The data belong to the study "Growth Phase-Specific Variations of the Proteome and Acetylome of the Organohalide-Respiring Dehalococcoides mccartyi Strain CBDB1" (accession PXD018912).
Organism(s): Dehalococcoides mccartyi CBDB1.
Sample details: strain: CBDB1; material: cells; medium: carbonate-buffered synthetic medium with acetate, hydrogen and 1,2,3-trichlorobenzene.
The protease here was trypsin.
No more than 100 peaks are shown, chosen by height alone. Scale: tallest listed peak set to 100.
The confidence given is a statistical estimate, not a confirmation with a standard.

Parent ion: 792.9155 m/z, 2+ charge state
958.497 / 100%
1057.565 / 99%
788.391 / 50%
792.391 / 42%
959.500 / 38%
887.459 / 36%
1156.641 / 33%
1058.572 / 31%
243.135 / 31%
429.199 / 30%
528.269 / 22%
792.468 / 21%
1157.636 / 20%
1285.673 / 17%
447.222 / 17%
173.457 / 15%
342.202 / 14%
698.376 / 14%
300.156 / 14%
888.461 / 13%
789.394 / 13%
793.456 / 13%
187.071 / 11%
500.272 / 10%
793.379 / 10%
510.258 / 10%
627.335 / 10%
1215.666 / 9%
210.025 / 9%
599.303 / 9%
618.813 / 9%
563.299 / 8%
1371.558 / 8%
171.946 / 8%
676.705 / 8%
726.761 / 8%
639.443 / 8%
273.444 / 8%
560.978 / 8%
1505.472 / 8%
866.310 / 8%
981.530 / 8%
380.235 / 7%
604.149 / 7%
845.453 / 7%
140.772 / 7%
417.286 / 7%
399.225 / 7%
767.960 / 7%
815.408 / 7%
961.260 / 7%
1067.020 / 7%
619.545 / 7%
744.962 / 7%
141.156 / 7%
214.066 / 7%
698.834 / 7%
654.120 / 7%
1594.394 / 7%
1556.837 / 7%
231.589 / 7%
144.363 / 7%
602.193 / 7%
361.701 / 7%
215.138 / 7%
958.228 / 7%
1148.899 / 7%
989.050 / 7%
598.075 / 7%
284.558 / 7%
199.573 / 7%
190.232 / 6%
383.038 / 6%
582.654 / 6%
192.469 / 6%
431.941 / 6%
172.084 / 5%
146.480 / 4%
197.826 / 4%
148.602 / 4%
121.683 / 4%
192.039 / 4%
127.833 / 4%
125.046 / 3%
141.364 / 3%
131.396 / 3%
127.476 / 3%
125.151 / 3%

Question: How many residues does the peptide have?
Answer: It has 15 residues.

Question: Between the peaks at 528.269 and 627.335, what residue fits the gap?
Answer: The residue mass of valine (V) is 99.068, which matches the gap of 99.066.

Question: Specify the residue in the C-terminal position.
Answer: Lysine, i.e. K.

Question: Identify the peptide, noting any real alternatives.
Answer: GELEVVAVNNLADNK
Posterior probability: 0.99

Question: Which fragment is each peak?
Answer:
958.497  y9
1057.565  y10
788.391  y7
959.500  y9 13C
887.459  y8
1156.641  y11
1058.572  y10 13C
243.135  EL internal
429.199  b4
528.269  b5
1157.636  y11 13C
1285.673  y12
447.222  y4
342.202  LEV internal
698.376  b7
300.156  b3
888.461  y8 13C
789.394  y7 13C
187.071  b2
500.272  a5
510.258  b5-H2O
627.335  b6
399.225  EVVA internal
215.138  EL-CO internal

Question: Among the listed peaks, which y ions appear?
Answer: y4, y7, y8, y9, y10, y11 and y12.

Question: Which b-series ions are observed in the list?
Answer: b2, b3, b4, b5, b6 and b7.

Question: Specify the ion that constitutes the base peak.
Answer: At m/z 958.497 the ion is y9, which denotes the last 9 residues (AVNNLADNK), charge 1+.